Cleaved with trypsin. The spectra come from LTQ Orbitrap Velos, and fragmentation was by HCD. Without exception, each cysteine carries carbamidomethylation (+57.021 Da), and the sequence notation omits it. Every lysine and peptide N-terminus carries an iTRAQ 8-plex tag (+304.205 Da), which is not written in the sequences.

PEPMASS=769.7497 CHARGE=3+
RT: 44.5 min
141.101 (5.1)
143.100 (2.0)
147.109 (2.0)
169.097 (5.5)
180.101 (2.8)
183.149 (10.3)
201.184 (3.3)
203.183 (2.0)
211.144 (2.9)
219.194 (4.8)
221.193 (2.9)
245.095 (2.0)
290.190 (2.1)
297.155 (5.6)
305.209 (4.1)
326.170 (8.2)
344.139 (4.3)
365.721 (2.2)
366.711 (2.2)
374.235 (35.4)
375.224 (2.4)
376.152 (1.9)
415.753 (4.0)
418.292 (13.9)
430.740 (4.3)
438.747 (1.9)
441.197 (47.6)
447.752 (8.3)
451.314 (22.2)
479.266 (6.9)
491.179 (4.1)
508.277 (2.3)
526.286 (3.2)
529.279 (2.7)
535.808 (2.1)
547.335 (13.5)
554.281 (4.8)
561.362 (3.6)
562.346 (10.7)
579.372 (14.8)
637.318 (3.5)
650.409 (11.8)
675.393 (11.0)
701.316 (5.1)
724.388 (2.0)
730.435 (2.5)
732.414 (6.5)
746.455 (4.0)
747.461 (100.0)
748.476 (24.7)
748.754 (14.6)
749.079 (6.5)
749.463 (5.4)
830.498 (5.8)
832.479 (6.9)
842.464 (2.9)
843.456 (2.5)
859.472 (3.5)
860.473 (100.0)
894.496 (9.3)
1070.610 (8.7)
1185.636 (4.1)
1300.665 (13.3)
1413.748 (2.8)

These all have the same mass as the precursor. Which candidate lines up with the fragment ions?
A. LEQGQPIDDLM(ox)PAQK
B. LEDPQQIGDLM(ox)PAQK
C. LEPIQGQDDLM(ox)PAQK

The answer is LEQGQPIDDLM(ox)PAQK, option A.

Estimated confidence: secure
Fragment matches:
451.31,y1
579.37,y2
290.19,y2++
650.41,y3
747.46,y4
374.24,y4++
894.50,y5
447.75,y5++
724.39,y10++
418.29,b1
547.34,b2
675.39,b3
732.41,b4
860.47,b5
1070.61,b7
1185.64,b8
1300.67,b9
1413.75,b10
561.36,y2-H2O
562.35,y2-NH3
730.44,y4-NH3
365.72,y4-NH3++
830.50,y5-CH4SO
415.75,y5-CH4SO++
842.46,b5-H2O
832.48,a5
141.10,internal PA-CO
169.10,internal PA
183.15,internal PI-CO
211.14,internal PI
245.10,internal M(ox)P
297.16,internal PAQ
326.17,internal PID
344.14,internal IDD
376.15,internal DLM(ox)
441.20,internal PIDD
491.18,internal DDLM(ox)
554.28,internal PIDDL
701.32,internal PIDDLM(ox)
305.21,whole tag
748.48,y4 isotope
843.46,b5-H2O isotope